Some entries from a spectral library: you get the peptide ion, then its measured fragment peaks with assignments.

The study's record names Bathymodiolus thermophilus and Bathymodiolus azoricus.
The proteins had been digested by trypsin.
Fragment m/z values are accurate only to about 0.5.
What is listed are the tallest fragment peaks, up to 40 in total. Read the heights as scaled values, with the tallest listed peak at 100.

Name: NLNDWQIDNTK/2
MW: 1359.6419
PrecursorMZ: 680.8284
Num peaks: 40
200.23 10 a2
228.15 11 b2
362.34 16 y3
440.25 9 b4-NH3
457.29 12 b4
477.29 52 y4
567.57 8 y9++
590.32 33 y5
591.36 9 y5 M+1
624.06 19 y10++
626.39 10 b5-NH3
629.07 23
643.36 14 b5
655.11 8
663.55 42
665.53 20
672.18 98 prec-H2O++
672.90 19
718.40 38 y6
719.53 9 y6 M+1
743.76 9
754.42 8 b6-NH3
771.44 14 b6
793.14 17
836.71 66
837.46 8
867.53 12 b7-NH3
884.44 23 b7
885.77 18
886.63 15
904.49 34 y7
905.52 16 y7 M+1
921.77 100
922.64 25
999.55 8 b8
1019.49 33 y8
1020.48 20 y8 M+1
1116.58 13 y9-NH3
1133.56 92 y9
1134.58 53 y9 M+1
How sure: 99%

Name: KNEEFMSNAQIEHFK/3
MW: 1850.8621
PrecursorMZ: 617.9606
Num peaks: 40
389.33 14
486.67 19
501.23 14 b4
510.15 13
517.44 13 b9-H2O++
526.40 23 b9++
557.35 15
558.33 23
560.32 34 y4
567.98 16
585.55 17
599.42 40
600.43 33
601.34 27
605.75 16
606.72 55
608.52 87
609.49 49
648.30 18 b5
673.43 40 y5
676.47 36 y11++
677.44 32
779.44 31 b6
780.41 20 b6 M+1
786.47 25
787.54 14
801.49 24 y6
802.47 15 y6 M+1
805.53 14 y13++
853.71 24 b14++ or y14-H2O++
854.68 18
862.69 100 y14++
863.45 20
872.56 15 y7
905.49 19
956.51 16
1007.50 19
1008.59 15
1033.60 22
1106.54 13
How sure: 99%

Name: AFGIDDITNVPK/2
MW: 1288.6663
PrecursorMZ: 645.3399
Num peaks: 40
191.12 8 a2
219.20 9 b2
244.23 23 y2
276.19 13 b3
328.28 10
343.14 9 y3
361.24 20 a4
389.24 16 b4
457.27 11 y4
504.29 8 b5
536.34 10 y10++
546.26 16
558.38 19 y5
560.45 7
601.46 8
610.06 10 y11++
626.42 13
627.57 19
636.13 49 prec-H2O++
636.88 19
655.39 8
671.50 8 y6
732.35 8 b7
786.46 15 y7
787.60 11
815.55 8
833.45 8 b8
844.37 7
845.36 11
861.61 9
862.49 13
901.47 100 y8
902.50 30 y8 M+1
961.50 9
1014.52 8 y9
1029.47 13 b10-NH3
1046.49 39 b10
1047.48 18 b10 M+1
1071.52 46 y10
1072.51 18 y10 M+1
How sure: 99%

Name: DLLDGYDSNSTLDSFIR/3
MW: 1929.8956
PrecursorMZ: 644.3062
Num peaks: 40
200.08 10
229.10 9 b2
271.33 14
285.28 8
299.28 15
313.24 11
328.29 23
342.32 9 b3
367.16 14
384.35 17
412.32 17
427.37 7
522.31 13 y4
531.24 11
556.46 9
573.53 17
582.39 17 b11-H2O++
608.41 20
609.43 16
625.38 25
626.40 100
627.46 34
628.41 12
631.96 11
632.67 63
637.34 45 y5
677.36 12 b6
729.05 8 y13-H2O++
750.42 20 y6
751.46 9 y6 M+1
777.47 14
786.25 13
786.95 11
795.55 29 y14++
833.78 10
843.09 28 y15-H2O++
851.71 19
852.42 18
879.13 11 b16++
1163.48 11 b11-H2O
How sure: 99%

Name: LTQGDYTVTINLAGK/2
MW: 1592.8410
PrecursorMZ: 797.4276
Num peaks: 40
275.33 8 y3
388.44 8 y4
502.29 46 y5
515.18 16 b5
615.45 24 y6
629.41 8
649.80 9
660.38 10 b6-H2O
678.39 22 b6
681.60 57
690.48 98 y13++
716.44 100 y7
717.47 28 y7 M+1
718.16 8
732.12 8 y14-H2O++
740.83 16 y14++
741.45 11
761.41 12 b7-H2O
779.58 48
780.49 15
788.58 64 prec-H2O++
815.53 48 y8
816.50 15 y8 M+1
860.56 32
878.43 26 b8
916.55 62 y9
917.54 28 y9 M+1
961.39 8 b9-H2O
973.79 46
974.57 14
1056.67 8
1074.50 20 b10-H2O
1079.57 48 y10
1080.64 22 y10 M+1
1092.51 9 b10
1194.62 16 y11
1195.62 12 y11 M+1
1251.66 61 y12
1252.61 29 y12 M+1
1379.68 11 y13
How sure: 99%

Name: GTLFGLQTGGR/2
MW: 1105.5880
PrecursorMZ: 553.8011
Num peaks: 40
254.30 16 b3-H2O
272.26 7 b3
289.28 9 y3
374.39 5
390.33 18 y4
391.36 13
418.35 13 y8++
419.24 12
458.36 5 b5-H2O
475.01 39 y9++
476.15 5
518.34 27 y5
519.43 5 y5 M+1
523.29 5
531.32 7
535.46 12
536.41 15
544.97 100 prec-H2O++
546.00 7
571.33 16 b6-H2O
589.40 12 b6
631.44 12 y6
632.37 4 y6 M+1
688.44 49 y7
689.46 22 y7 M+1
690.87 20
699.42 4 b7-H2O
700.43 5 b7-NH3
701.59 4
715.95 4
717.37 10 b7
718.42 5 b7 M+1
800.55 4 b8-H2O
801.52 4
817.59 4 y8-H2O
818.62 10 b8
819.58 4 b8 M+1
835.56 24 y8
836.53 15 y8 M+1
876.62 4
How sure: 99%